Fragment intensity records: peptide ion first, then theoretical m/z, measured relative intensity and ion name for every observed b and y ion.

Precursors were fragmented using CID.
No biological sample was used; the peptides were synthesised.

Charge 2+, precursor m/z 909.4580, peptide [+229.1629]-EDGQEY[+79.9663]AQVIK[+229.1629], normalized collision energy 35
359.213 : 16.0 = b1;
376.276 : 67.0 = y1;
474.240 : 100.0 = b2;
489.360 : 37.0 = y2;
531.261 : 10.0 = b3;
580.302 : 1.0 = y7^2+;
588.428 : 25.0 = y3;
659.320 : 19.0 = b4;
672.842 : 2.0 = y9^2+;
716.487 : 12.0 = y4;
787.524 : 14.0 = y5;
788.362 : 31.0 = b5;
1030.554 : 17.0 = y6;
1031.392 : 18.0 = b6;
1102.429 : 12.0 = b7;
1159.596 : 5.0 = y7;
1230.488 : 18.0 = b8;
1287.655 : 2.0 = y8;
1329.556 : 29.0 = b9;
1344.676 : 75.0 = y9;
1442.640 : 35.0 = b10;
1459.703 : 6.0 = y10

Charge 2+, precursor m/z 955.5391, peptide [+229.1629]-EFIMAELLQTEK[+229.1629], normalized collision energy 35
359.213 : 34.0 = b1;
376.276 : 66.0 = y1;
505.318 : 31.0 = y2;
506.281 : 73.0 = b2;
606.366 : 71.0 = y3;
619.365 : 91.0 = b3;
702.902 : 1.0 = y10^2+;
734.425 : 69.0 = y4;
750.406 : 88.0 = b4;
776.436 : 1.0 = y11^2+;
821.443 : 90.0 = b5;
847.509 : 83.0 = y5;
950.485 : 2.0 = b6;
960.593 : 31.0 = y6;
1063.570 : 100.0 = b7;
1089.635 : 58.0 = y7;
1160.672 : 68.0 = y8;
1176.654 : 75.0 = b8;
1291.713 : 96.0 = y9;
1304.712 : 40.0 = b9;
1404.797 : 37.0 = y10;
1405.760 : 28.0 = b10;
1534.802 : 22.0 = b11;
1551.865 : 39.0 = y11

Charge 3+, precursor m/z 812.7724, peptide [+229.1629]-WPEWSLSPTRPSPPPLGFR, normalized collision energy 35
416.250 : 13.0 = b1;
589.346 : 1.0 = y5;
642.345 : 7.0 = b3;
661.372 : 2.0 = y12^2+;
686.398 : 1.0 = y6;
704.888 : 2.0 = y13^2+;
735.391 : 10.0 = b10^2+;
761.430 : 2.0 = y14^2+;
783.451 : 6.0 = y7;
804.946 : 1.0 = y15^2+;
827.433 : 3.0 = b12^2+;
828.424 : 3.0 = b4;
897.986 : 25.0 = y16^2+;
915.456 : 4.0 = b5;
924.486 : 1.0 = b14^2+;
962.507 : 2.0 = y17^2+;
967.536 : 17.0 = y9;
1011.034 : 100.0 = y18^2+;
1028.540 : 3.0 = b6;
1029.554 : 6.0 = b16^2+;
1058.065 : 5.0 = b17^2+;
1115.572 : 5.0 = b7;
1131.599 : 5.0 = b18^2+

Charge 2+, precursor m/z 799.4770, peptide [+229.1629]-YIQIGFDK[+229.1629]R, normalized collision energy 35
393.234 : 12.0 = b1;
506.318 : 10.0 = b2;
532.377 : 100.0 = y2;
546.822 : 1.0 = y7^2+;
603.364 : 2.0 = y8^2+;
634.376 : 19.0 = b3;
647.404 : 2.0 = y3;
712.421 : 5.0 = b8^2+;
747.460 : 13.0 = b4;
804.482 : 2.0 = b5;
851.494 : 12.0 = y5;
951.550 : 4.0 = b6;
964.578 : 7.0 = y6;
1066.577 : 97.0 = b7;
1092.636 : 5.0 = y7;
1205.720 : 8.0 = y8;
1423.835 : 4.0 = b8

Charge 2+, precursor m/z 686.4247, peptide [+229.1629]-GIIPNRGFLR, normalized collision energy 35
287.192 : 26.3 = b1;
288.203 : 2.6 = y2;
400.276 : 71.0 = b2;
430.248 : 7.9 = y7^2+;
435.271 : 5.3 = y3;
440.782 : 26.3 = b6^2+;
469.293 : 5.3 = b7^2+;
486.791 : 15.8 = y8^2+;
492.293 : 44.7 = y4;
513.360 : 97.4 = b3;
542.827 : 7.9 = b8^2+;
543.333 : 18.4 = y9^2+;
599.369 : 100.0 = b9^2+;
610.413 : 13.2 = b4;
648.394 : 23.7 = y5;
724.456 : 18.4 = b5;
762.437 : 2.6 = y6;
859.490 : 55.3 = y7;
880.557 : 21.1 = b6;
937.578 : 7.9 = b7;
972.574 : 13.2 = y8;
1084.646 : 5.3 = b8;
1085.658 : 13.2 = y9;
1197.731 : 97.4 = b9

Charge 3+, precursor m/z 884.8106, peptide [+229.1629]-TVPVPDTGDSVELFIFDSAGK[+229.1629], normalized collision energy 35
331.218 : 7.1 = b1;
353.700 : 3.6 = y5^2+;
376.276 : 66.1 = y1;
427.234 : 5.4 = y6^2+;
430.286 : 19.7 = b2;
433.297 : 87.5 = y2;
483.777 : 3.6 = y7^2+;
504.334 : 28.6 = y3;
527.339 : 8.9 = b3;
557.311 : 8.9 = y8^2+;
591.366 : 28.6 = y4;
613.853 : 10.7 = y9^2+;
626.407 : 62.5 = b4;
678.374 : 5.4 = y10^2+;
706.393 : 44.7 = y5;
723.460 : 7.1 = b5;
727.908 : 26.8 = y11^2+;
771.424 : 37.5 = y12^2+;
828.938 : 21.4 = y13^2+;
838.487 : 33.9 = b6;
853.462 : 100.0 = y6;
857.448 : 57.2 = y14^2+;
907.972 : 5.4 = y15^2+;
939.535 : 5.4 = b7;
965.486 : 5.4 = y16^2+;
966.546 : 23.2 = y7;
996.556 : 10.7 = b8;
1014.012 : 19.7 = y17^2+;
1063.546 : 12.5 = y18^2+;
1111.583 : 26.8 = b9;
1112.073 : 8.9 = y19^2+;
1113.614 : 10.7 = y8;
1161.607 : 3.6 = y20^2+;
1198.615 : 5.4 = b10;
1226.698 : 8.9 = y9;
1297.684 : 16.1 = b11;
1355.741 : 1.8 = y10;
1426.726 : 12.5 = b12;
1539.810 : 14.3 = b13;
1686.879 : 8.9 = b14;
1799.963 : 1.8 = b15

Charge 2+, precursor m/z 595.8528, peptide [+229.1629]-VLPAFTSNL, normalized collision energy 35
246.145 : 18.2 = y2;
329.239 : 6.8 = b1;
333.177 : 18.2 = y3;
434.225 : 29.6 = y4;
442.323 : 65.9 = b2;
539.375 : 22.7 = b3;
581.293 : 22.7 = y5;
610.413 : 34.1 = b4;
749.383 : 36.4 = y7;
757.481 : 100.0 = b5;
858.529 : 61.4 = b6;
862.467 : 6.8 = y8;
945.561 : 50.0 = b7;
1059.604 : 6.8 = b8

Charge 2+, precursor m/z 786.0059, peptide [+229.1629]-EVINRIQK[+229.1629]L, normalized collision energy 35
359.213 : 16.0 = b1;
421.258 : 1.0 = b5^2+;
443.805 : 3.0 = y5^2+;
458.281 : 12.0 = b2;
489.360 : 14.0 = y2;
541.830 : 3.0 = b7^2+;
557.369 : 2.0 = y7^2+;
571.365 : 9.0 = b3;
606.903 : 87.0 = y8^2+;
617.418 : 13.0 = y3;
685.408 : 15.0 = b4;
720.459 : 100.0 = b8^2+;
730.502 : 20.0 = y4;
841.509 : 9.0 = b5;
886.604 : 4.0 = y5;
954.593 : 5.0 = b6;
1000.646 : 10.0 = y6;
1082.652 : 14.0 = b7;
1113.731 : 11.0 = y7;
1212.799 : 13.0 = y8

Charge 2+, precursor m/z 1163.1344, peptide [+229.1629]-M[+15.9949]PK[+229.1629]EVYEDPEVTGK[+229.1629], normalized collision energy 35
376.276 : 1.0 = y1;
377.206 : 1.0 = b1;
433.297 : 3.0 = y2;
534.345 : 5.0 = y3;
633.413 : 5.0 = y4;
733.884 : 1.0 = b8^2+;
859.509 : 100.0 = y6;
896.466 : 3.0 = b11^2+;
960.559 : 2.0 = b4;
974.536 : 21.0 = y7;
975.500 : 19.0 = b13^2+;
1059.627 : 3.0 = b5;
1103.578 : 2.0 = y8;
1222.691 : 1.0 = b6;
1266.641 : 4.0 = y9;
1351.733 : 4.0 = b7;
1365.710 : 3.0 = y10;
1466.760 : 47.0 = b8;
1494.753 : 2.0 = y11;
1692.855 : 2.0 = b10;
1791.924 : 3.0 = b11;
1949.063 : 5.0 = y13;
1949.993 : 4.0 = b13

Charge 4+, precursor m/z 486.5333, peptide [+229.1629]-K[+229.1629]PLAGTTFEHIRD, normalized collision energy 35
270.648 : 33.3 = y4^2+;
290.146 : 13.3 = y2;
294.218 : 20.0 = b1^2+;
399.286 : 13.3 = b3^2+;
403.230 : 33.3 = y3;
408.704 : 26.7 = y6^2+;
420.551 : 6.7 = y11^3+;
434.805 : 20.0 = b4^2+;
459.227 : 33.3 = y7^2+;
463.315 : 33.3 = b5^2+;
513.839 : 66.7 = b6^2+;
538.262 : 6.7 = y9^2+;
540.289 : 60.0 = y4;
551.996 : 13.3 = b11^3+;
564.363 : 100.0 = b7^2+;
573.781 : 6.7 = y10^2+;
587.428 : 13.3 = b1;
630.323 : 33.3 = y11^2+;
637.897 : 40.0 = b8^2+;
669.331 : 33.3 = y5;
678.849 : 20.0 = y12^2+;
702.419 : 60.0 = b9^2+;
816.400 : 20.0 = y6